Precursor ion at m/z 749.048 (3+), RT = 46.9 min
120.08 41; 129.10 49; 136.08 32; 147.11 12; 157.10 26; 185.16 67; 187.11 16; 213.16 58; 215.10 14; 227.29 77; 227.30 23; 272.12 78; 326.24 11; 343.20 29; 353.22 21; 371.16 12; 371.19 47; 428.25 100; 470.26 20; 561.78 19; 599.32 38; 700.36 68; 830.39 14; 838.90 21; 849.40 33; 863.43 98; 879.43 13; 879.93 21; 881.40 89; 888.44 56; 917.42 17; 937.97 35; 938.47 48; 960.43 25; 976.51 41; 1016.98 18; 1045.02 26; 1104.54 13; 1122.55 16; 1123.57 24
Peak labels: 147.11 y1 +K, 428.25 y4 +PPS, 599.32 y6 +GN, 700.36 y7 +T, 863.43 y8 +Y, 976.51 y9 +L, 1123.57 y10 +F, 838.90 y16^2+, 888.44 y17^2+ +V, 937.97 y18^2+ +V, 1045.02 y20^2+ +DV, 157.10 b2 +GV, 272.12 b3 +D, 371.19 b4 +V, 470.26 b5 +V, 1122.55 b12, 561.78 b12^2+, 830.39 y16-17^2+, 879.43 y17-18^2+, 879.93 y17-17^2+, 1104.54 b12-18, 129.10 a2, 343.20 a4, 187.11 VD-28 internal, 215.10 VD internal, 120.08 Imm-F, 136.08 Imm-Y, 938.47 y18^2+ iso1
Shortlist:
1. GVDVVVGGHSNTFLYTGNPPSK 0.99
PTMs: none
Chemical formula: C100H153N27O32
Theoretical neutral mass: 2244.1175 Da
Organism: Homo sapiens
Neutral mass: 2244.122 Da
Order taken from the database: G1-V2, G7-T12, G17-N18, P19-S21

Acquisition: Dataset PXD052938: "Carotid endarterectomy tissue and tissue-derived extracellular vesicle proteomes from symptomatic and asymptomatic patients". Sampled organism(s): Homo sapiens. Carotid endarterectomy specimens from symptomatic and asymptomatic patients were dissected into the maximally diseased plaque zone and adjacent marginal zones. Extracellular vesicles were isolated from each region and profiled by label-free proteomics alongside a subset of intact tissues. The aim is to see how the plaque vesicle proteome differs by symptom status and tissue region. Protease used: trypsin. Fragmentation by HCD; spectra measured on Orbitrap Exploris 480.